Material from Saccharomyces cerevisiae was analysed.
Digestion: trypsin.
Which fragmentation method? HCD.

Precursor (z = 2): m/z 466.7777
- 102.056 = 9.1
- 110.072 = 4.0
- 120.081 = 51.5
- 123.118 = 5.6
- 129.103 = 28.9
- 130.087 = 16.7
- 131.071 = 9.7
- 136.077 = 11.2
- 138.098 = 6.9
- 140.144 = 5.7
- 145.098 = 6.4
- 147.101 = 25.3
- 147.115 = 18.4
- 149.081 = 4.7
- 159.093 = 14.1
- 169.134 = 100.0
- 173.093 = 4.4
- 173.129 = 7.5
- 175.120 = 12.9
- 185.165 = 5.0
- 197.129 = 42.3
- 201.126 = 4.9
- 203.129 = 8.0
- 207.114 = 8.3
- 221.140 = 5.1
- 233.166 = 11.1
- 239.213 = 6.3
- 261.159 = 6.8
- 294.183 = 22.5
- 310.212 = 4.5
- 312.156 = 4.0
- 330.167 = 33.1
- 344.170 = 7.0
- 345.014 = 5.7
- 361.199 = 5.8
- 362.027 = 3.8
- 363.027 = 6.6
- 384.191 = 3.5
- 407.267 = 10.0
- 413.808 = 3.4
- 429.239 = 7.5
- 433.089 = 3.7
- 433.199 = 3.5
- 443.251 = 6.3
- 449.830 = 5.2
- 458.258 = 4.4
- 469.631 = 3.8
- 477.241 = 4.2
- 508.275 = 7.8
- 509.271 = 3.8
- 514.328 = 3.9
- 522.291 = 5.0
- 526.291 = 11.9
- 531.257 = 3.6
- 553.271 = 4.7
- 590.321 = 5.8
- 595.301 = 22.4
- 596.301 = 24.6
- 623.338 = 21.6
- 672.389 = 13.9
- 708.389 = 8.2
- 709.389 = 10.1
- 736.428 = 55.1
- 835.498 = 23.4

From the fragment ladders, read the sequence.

The neutral mass of the precursor (m/z 466.7777, 2+) is 931.541 Da.

y ladder (C-terminus first), start = water + proton (19.018):
y1 147.115: +128.097 = K
y2 294.183: +147.068 = F
y3 407.267: +113.084 = L/I
y4 522.291: +115.024 = D
y5 623.338: +101.047 = T
y6 736.428: +113.090 = L/I
y7 835.498: +99.070 = V
From the end of the y ladder to the whole peptide (MH+): 97.05 = P

b series, N-terminal end first, starting from the mass of a proton (1.007):
b2 197.129: +196.122 = tentatively P + V, order unknown
b3 310.212: +113.083 = L/I
b5 526.291: +216.079 = tentatively C + L/I, or D + T, or E + S, order unknown
Mass difference, last b ion to MH+ minus H2O: 388.25 = a gap, left open

Matched to PVITDLFK, 931.538 Da calc. These steps cannot tell L from I.

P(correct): 99%
Labelled peaks: 120.081 -> F immonium; 129.103 -> y1-H2O; 130.087 -> y1-NH3; 147.115 -> y1; 169.134 -> a2; 197.129 -> b2; 233.166 -> int. LF-CO; 261.159 -> int. LF; 294.183 -> y2; 310.212 -> b3; 312.156 -> int. ITD-H2O; 330.167 -> int. ITD; 407.267 -> y3; 429.239 -> int. VITD; 443.251 -> int. ITDL; 458.258 -> prec-NH3++; 508.275 -> b5-H2O; 522.291 -> y4; 526.291 -> b5; 623.338 -> y5; 736.428 -> y6; 835.498 -> y7